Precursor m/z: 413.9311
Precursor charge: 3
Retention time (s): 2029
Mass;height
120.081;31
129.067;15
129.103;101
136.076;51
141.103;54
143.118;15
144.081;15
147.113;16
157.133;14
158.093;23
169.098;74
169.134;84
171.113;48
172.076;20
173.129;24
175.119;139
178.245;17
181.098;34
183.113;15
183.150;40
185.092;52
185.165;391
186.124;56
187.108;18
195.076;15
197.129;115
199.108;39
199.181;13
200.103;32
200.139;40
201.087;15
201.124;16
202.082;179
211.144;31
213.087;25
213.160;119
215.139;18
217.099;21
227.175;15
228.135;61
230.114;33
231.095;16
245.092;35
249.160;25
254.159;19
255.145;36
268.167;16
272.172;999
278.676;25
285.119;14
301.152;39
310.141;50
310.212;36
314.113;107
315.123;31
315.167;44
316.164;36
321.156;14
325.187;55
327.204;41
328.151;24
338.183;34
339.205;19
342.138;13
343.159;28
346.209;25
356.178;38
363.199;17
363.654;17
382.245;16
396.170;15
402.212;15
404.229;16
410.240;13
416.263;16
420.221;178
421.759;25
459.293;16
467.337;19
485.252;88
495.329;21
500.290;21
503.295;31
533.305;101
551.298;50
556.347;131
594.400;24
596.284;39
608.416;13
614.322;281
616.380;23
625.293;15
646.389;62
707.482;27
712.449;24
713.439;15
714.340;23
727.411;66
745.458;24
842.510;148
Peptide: VLGKPVLLGTSR
Match probability: 0.99
Formula: C56H102N16O15
Calculated mass: 1238.7711 Da
Error: +0.3 ppm
Intensity explained: 25%
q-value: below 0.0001
Observed mass: 1238.771 Da
Ions assigned: y1-17 (158.093), y1 (175.119), a2 (185.165), b2 (213.160), int(PVL) (310.212), y3 (363.199), int(GKPV) (382.245), y4-18 (402.212), y4 (420.221), y8^2 (421.759), a5 (467.337), b5 (495.329), y5 (533.305), b6 (594.400), y6 (646.389), b7 (707.482), y7 (745.458), y8 (842.510)

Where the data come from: Material from Moorella thermoacetica ATCC 39073 was analysed. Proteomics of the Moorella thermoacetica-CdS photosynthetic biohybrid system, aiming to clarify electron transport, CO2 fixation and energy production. Sample details: strain: ATCC 39073. The protease here was trypsin. MS/MS on Orbitrap Fusion Lumos, fragmentation by HCD.